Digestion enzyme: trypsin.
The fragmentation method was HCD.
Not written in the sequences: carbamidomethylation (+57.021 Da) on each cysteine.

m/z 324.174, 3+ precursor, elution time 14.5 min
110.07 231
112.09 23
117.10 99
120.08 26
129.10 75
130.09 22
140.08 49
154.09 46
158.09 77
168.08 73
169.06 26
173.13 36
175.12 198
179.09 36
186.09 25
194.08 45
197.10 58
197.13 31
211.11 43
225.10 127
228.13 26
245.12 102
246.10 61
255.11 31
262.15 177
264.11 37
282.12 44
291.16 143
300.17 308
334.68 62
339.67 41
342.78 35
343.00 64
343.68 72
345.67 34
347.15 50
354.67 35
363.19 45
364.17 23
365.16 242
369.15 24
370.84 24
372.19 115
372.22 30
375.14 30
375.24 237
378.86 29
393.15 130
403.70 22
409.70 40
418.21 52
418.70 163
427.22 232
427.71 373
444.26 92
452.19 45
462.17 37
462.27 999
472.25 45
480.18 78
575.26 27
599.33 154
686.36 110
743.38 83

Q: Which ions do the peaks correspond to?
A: y1+ (175.12) | y2+ (262.15) | y3+ (375.24) | y4+ (462.27) | y5+ (599.33) | y5++ (300.17) | y6+ (686.36) | y6++ (343.68) | y7+ (743.38) | b2+ (228.13) | y1-NH3+ (158.09) | y2-NH3+ (245.12) | y4-H2O+ (444.26) | y5-H2O++ (291.16) | y6-H2O++ (334.68) | y7-H2O++ (363.19) | y8-H2O++ (427.22) | y8-NH3++ (427.71) | b2-NH3+ (211.11) | int QG (186.09) | int SH-CO (197.10) | int SH (225.10) | int GSH-H2O (264.11) | int GSH (282.12) | int GSHS (369.15) | imm H (110.07) | imm R-NH3 (112.09)

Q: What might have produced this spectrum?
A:
1. VQGSHSLSR (0.99)

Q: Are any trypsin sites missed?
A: There are none.

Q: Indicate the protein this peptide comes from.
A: Tectonin beta-propeller repeat-containing protein 1 (TECPR1, Q7Z6L1), residues 1096 to 1104.

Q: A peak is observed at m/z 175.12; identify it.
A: The ion y1+ gives the peak at m/z 175.12; it corresponds to the last residue (R), charge 1+.

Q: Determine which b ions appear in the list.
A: b2.